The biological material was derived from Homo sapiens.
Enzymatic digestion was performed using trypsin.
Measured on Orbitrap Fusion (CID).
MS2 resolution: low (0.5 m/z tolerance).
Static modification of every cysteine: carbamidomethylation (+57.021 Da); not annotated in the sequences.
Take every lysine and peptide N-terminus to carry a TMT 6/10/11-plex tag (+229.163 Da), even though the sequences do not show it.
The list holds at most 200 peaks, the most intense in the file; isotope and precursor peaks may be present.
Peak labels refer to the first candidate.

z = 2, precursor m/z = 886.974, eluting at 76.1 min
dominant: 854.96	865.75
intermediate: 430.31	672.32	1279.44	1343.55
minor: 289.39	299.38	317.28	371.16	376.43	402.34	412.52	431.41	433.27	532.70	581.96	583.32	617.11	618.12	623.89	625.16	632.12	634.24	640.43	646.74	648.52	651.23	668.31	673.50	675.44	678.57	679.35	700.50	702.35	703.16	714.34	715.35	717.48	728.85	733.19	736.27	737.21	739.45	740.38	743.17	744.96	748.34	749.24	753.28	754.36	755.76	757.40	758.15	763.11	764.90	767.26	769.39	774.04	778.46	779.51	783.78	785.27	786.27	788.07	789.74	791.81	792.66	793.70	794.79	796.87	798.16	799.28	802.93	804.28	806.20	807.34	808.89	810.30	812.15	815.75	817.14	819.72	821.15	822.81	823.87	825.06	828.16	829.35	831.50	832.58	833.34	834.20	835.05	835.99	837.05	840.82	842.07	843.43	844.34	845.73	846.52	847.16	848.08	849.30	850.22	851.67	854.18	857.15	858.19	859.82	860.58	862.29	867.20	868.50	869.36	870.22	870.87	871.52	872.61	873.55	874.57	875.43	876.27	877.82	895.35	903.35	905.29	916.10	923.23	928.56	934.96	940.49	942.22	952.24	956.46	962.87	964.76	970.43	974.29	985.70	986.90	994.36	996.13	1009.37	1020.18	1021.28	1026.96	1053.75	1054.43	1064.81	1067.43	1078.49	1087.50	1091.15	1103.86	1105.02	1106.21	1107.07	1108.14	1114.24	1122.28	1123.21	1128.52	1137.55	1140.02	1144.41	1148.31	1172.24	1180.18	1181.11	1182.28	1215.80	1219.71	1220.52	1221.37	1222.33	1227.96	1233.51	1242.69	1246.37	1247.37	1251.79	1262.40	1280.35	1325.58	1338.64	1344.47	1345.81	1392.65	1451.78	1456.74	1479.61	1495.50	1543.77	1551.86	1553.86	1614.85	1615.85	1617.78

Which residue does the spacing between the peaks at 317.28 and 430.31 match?
For a gap of 113.03, the match is leucine or isoleucine (L/I), with residue mass 113.08.

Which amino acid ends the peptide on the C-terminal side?
R = arginine.

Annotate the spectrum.
1020.18  y9+
1343.55  y12+ +PPE
672.32  y12++
317.28  b1+ +S
430.31  b2+ +I
753.28  b5+ +PPE
402.34  a2+
877.82  precursor-H2O++
431.41  b2+ isotope
754.36  b5+ isotope
1021.28  y9+ isotope
1344.47  y12+ isotope

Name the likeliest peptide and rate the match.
{"SIPPEGLAQSELM(+15.99)R": 0.99}

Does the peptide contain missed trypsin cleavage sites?
None present.